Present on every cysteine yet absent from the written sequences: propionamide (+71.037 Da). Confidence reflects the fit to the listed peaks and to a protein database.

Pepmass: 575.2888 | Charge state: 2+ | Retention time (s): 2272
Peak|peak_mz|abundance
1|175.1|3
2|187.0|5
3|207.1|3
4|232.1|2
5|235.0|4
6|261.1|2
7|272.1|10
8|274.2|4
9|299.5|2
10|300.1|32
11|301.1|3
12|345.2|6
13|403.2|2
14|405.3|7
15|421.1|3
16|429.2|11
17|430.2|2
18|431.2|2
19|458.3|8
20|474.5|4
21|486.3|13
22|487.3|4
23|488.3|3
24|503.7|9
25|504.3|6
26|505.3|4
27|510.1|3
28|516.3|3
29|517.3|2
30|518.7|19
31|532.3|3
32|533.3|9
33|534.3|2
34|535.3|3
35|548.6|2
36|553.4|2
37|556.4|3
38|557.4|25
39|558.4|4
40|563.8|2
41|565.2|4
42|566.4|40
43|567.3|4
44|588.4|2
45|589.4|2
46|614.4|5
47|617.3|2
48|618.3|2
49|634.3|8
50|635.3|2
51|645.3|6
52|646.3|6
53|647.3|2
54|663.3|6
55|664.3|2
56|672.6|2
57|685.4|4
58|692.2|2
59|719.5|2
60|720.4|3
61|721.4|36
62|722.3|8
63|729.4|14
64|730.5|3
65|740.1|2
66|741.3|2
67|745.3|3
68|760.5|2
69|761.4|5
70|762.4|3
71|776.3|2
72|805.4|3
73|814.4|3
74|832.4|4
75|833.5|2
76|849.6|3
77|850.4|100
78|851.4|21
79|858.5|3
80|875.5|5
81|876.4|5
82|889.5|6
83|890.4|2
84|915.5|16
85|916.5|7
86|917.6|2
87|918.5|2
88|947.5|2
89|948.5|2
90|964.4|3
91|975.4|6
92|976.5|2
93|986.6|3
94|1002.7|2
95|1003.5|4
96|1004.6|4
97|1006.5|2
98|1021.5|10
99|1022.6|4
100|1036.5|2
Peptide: LWESTQMVR (confidence 0.99)
Modifications: none; Formula: C50H80N14O15S; Theoretical neutral mass: 1148.5648 Da; Intensity explained: 52%; Bonds covered: 8 of 8; Observed mass: 1148.563 Da; Order not shown by the fragments: none
Ion assignments:
mz,ion
850.4,y7+
566.4,parent-H2O++
721.4,y6+
300.1,b2+
851.4,y7+ isotope
518.7,y8++
429.2,b3+
272.1,a2+
533.3,y4+
722.3,y6+ isotope
634.3,y5+
405.3,y3+
975.4,b8+
832.4,y7-H2O+
274.2,y2+
175.1,y1+
745.3,b6+
976.5,b8+ isotope
430.2,b3+ isotope
833.5,y7-H2O+ isotope
635.3,y5+ isotope
1036.5,y8+
534.3,y4+ isotope

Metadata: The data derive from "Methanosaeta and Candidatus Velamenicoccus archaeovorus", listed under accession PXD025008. Conditions of this sample: run type: fraction series; organism: Methanosaeta and Candidatus Velamenicoccus archaeovorus (enrichment culture); material: cells; medium: methanogenic medium with limonene as carbon source; extract: 10 000 S pellet (10kS cells); fraction: gel slice 10. Enzyme used for proteolysis: trypsin. MS/MS on LTQ Orbitrap Velos, fragmentation by CID. The fragment scans are low resolution (about ±0.5 m/z).